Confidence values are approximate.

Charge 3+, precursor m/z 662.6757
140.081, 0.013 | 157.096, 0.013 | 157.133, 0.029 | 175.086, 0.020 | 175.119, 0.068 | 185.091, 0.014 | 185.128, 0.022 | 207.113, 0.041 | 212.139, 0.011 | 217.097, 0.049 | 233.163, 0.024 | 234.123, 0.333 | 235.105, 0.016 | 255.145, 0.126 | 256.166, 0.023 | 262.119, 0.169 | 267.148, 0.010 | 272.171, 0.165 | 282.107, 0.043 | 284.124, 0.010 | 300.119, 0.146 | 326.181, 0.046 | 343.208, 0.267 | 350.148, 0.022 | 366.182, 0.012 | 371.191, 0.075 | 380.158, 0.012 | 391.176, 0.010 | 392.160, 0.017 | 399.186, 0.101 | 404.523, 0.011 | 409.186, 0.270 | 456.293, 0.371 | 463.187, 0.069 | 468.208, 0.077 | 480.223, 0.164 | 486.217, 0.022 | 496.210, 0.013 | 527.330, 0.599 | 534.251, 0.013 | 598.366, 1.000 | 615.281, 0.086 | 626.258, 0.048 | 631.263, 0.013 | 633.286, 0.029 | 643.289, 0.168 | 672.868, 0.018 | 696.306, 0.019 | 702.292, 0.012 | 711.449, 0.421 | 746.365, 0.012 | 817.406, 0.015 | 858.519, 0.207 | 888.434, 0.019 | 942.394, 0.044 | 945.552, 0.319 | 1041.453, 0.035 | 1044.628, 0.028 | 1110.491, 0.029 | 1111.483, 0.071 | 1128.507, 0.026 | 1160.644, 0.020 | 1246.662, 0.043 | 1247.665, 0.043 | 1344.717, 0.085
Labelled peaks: {"175.119": "y1", "272.171": "y2", "343.208": "y3", "456.293": "y4", "527.330": "y5", "598.366": "y6", "711.449": "y7", "858.519": "y8", "945.552": "y9", "1044.628": "y10", "262.119": "b2", "409.186": "b3", "480.223": "b4", "643.289": "b5", "942.394": "b8", "1128.507": "b10", "255.145": "y2-NH3", "326.181": "y3-NH3", "391.176": "b3-H2O", "392.160": "b3-NH3", "626.258": "b5-NH3", "1110.491": "b10-H2O", "1111.483": "b10-NH3", "234.123": "a2", "157.096": "PS-CO internal", "157.133": "LA-CO internal", "185.091": "PS internal", "185.128": "LA internal", "256.166": "LAA internal", "282.107": "PSD-H2O internal", "300.119": "PSD internal", "366.182": "FFA internal", "399.186": "PSDV internal", "486.217": "PSDVS internal", "633.286": "PSDVSF internal"}
Peptide candidates: {"NFFAYPSDVSFLAAIAPR": "99%"}
Mass error: +0.3 ppm
Cleavages seen: 14 of 17
From protein: Protein-tyrosine-phosphatase (SMACR_08874, A0A8S8ZGP9)
Location: 458-475
Species: Sordaria macrospora
Neutral mass: 1985.005 Da
Stretches of unproven order: N1-F2, P6-D8

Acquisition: Sample: Sordaria macrospora. The sample: strain: R19027 (wild type); genotype: wild type; genome: PRJNA391581; material: mycelium; time: 7 days; medium: BMM liquid medium; method: trypsin digestion, pH 8. Digest: trypsin.